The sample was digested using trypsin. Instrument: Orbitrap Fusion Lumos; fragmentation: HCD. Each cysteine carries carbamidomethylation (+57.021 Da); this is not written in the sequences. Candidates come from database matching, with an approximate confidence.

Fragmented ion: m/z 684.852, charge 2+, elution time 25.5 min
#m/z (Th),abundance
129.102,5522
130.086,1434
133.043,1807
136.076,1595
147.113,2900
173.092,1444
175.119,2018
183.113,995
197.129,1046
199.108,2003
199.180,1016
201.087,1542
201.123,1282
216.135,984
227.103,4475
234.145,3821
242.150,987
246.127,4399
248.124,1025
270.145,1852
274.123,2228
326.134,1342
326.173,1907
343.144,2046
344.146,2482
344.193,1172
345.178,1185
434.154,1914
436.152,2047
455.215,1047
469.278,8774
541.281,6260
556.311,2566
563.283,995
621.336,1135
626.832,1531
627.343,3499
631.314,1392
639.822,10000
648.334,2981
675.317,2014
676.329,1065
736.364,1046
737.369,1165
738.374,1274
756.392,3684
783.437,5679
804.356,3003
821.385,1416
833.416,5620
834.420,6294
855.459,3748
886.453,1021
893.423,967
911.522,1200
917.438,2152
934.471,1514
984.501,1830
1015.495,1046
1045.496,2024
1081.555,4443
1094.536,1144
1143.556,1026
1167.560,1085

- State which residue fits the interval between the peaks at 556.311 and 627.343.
  The separation is 71.032, consistent with alanine (A) at residue mass 71.037.

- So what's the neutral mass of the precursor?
  A neutral mass of 1367.689 Da follows from (m/z − 1.00728) × 2.

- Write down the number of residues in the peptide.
  14 residues long.

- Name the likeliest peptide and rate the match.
  SSLPEVEASPPAGK
Confidence in the match: 98%

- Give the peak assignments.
  y_1-H2O: 129.102
y_1-NH3: 130.086
y_1: 147.113
b_3-H2O: 270.145
PEV internal: 326.173
PEVE internal: 455.215
y_5: 469.278
y_11²⁺: 541.281
y_6: 556.311
y_7: 627.343
y_8-H2O: 738.374
y_8: 756.392
y_9: 855.459
y_10: 984.501
y_11: 1081.555
b_11: 1094.536
Likely co-fragmented peptide: LIQEHQADFLR [z=2] - y_1 175.119, b_5 621.336, y_7 886.453, y_8 1015.495, y_9 1143.556